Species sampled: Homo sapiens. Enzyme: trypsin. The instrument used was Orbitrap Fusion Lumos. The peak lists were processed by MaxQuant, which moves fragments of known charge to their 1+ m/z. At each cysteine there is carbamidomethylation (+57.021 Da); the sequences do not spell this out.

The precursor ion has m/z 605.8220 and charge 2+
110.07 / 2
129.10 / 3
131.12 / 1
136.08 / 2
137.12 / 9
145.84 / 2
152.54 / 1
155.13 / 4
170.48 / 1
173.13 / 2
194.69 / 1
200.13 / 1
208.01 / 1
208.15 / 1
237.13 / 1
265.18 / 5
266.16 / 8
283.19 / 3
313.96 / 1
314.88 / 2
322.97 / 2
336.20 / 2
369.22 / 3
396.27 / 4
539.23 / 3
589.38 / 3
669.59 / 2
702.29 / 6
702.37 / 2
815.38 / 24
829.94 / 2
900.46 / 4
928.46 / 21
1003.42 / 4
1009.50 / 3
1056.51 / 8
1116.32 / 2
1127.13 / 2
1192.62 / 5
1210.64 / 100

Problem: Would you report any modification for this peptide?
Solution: Yes, this peptide has a heavy SILAC label on R1 and a heavy SILAC label on K9.

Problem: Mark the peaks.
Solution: 155.13 [y1 +K[+8.0142]], 283.19 [y2 +Q], 396.27 [y3 +I], 539.23 [b4], 702.29 [b5 +Y], 815.38 [b6 +I], 928.46 [b7 +I], 1056.51 [b8 +Q], 137.12 [y1-H2O], 265.18 [y2-H2O], 266.16 [y2-NH3], 900.46 [a7], 1210.64 [parent], 136.08 [imm(Y)]

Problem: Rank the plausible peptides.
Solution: R[+10.0083]CPDYIIQK[+8.0142] [near certain, 99%]

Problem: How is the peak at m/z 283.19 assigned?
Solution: m/z 283.19 is y2: the last 2 residues (QK), charge 1+.

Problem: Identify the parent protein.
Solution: Receptor-type tyrosine-protein phosphatase C (PTPRC, P08575), residues 788 to 796.